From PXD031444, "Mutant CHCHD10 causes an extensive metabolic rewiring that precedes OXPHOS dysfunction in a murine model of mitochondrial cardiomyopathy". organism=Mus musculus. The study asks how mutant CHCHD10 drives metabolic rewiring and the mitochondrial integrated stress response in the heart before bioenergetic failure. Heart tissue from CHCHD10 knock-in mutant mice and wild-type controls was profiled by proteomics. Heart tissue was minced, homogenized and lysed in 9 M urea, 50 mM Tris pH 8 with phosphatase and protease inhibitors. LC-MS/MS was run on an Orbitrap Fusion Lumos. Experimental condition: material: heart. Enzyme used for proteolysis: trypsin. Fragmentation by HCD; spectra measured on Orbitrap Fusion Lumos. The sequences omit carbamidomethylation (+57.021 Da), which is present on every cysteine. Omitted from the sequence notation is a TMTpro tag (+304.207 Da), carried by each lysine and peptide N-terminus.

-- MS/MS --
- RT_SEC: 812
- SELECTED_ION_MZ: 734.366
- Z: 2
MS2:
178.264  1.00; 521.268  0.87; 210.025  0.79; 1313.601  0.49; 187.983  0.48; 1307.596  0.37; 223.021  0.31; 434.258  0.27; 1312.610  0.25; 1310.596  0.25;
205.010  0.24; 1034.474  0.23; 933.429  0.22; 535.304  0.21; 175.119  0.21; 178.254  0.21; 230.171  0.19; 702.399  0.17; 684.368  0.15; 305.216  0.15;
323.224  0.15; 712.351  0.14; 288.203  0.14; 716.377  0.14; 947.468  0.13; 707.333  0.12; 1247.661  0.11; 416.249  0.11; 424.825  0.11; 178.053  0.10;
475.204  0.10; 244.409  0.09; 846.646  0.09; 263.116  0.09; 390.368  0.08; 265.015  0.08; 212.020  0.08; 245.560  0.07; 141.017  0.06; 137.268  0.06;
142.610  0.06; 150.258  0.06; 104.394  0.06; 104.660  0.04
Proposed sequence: ETPEADATSSR
Probability correct: 99%
Alternative assignments: n/a
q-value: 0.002 | Measured neutral mass: 1466.717 Da | Order taken from the database: P3-E4, A5-D6, A7-S10
Labelled peaks: 175.119 = y1; 521.268 = y5; 707.333 = y7; 933.429 = y9; 1034.474 = y10; 434.258 = b1; 535.304 = b2; 947.468 = b6; 305.216 = intact tag